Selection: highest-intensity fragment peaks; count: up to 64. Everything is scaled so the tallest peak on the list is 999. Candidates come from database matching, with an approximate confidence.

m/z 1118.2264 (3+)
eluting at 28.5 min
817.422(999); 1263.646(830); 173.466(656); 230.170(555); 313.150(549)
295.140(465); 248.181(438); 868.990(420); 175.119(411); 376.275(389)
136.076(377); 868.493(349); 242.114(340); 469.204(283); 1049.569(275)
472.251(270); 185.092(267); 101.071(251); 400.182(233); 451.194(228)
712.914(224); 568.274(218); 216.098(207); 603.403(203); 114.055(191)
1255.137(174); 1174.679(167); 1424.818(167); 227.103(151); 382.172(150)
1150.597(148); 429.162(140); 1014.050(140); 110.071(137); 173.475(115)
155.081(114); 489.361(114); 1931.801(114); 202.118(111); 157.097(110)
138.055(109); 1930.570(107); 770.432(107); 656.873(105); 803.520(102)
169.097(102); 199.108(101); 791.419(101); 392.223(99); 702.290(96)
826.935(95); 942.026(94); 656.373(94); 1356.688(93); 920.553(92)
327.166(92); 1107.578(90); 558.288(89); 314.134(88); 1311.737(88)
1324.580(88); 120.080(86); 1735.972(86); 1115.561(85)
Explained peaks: {"175.119": "y1 +R", "472.251": "y4 +PAE", "817.422": "y7 +PFT", "1174.679": "y8 +K[TMT6plex]", "1311.737": "y9 +H", "656.373": "y9^2", "1424.818": "y10 +I", "712.914": "y10^2", "770.432": "y11^2 +D", "1735.972": "y13 +PV", "868.493": "y13^2", "942.026": "y14^2 +F", "1014.050": "y16^2 +GS", "1049.569": "y17^2 +A", "1150.597": "y19^2 +SD", "1263.646": "y21^2 +PE", "1356.688": "y23^2 +SV", "114.055": "b1 +[Acetyl]-A", "242.114": "b2 +Q", "1255.137": "y21-NH3^2", "216.098": "internal-AGS", "295.140": "internal-QPS-H2O", "313.150": "internal-QPS", "314.134": "internal-PES", "400.182": "internal-PSQS", "429.162": "internal-PESD", "101.071": "Imm-Q", "110.071": "Imm-H", "120.080": "Imm-F", "230.170": "whole tag", "656.873": "y9^2 iso1", "868.990": "y13^2 iso1"}
Matches:
  [Acetyl]-AQPSQSSVPESDAGSFPVDIHK[TMT6plex]PFTPAER 99%
Mods: acetylation on the N-terminus and a TMT 6/10/11-plex tag on K22; Chemical formula: C145[13C]4H227N38[15N]O49; Share of listed intensity explained: 61%; Cleavages seen: 16 of 28; Source protein: Mediator of RNA polymerase II transcription subunit 11 (MED11, G0SH09); Protein positions: 2-30; Species: Chaetomium thermophilum; Residues whose order the peaks leave open: P3-S6, S7-V8, P9-E10, S11-D12, G14-S15, P17-V18, P23-T25, P26-E28

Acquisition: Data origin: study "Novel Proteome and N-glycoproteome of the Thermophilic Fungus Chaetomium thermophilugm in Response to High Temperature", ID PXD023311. Sample from Thermochaetoides thermophila. The proteins had been digested by trypsin. Spectra were acquired by HCD fragmentation; the instrument was Q Exactive Plus.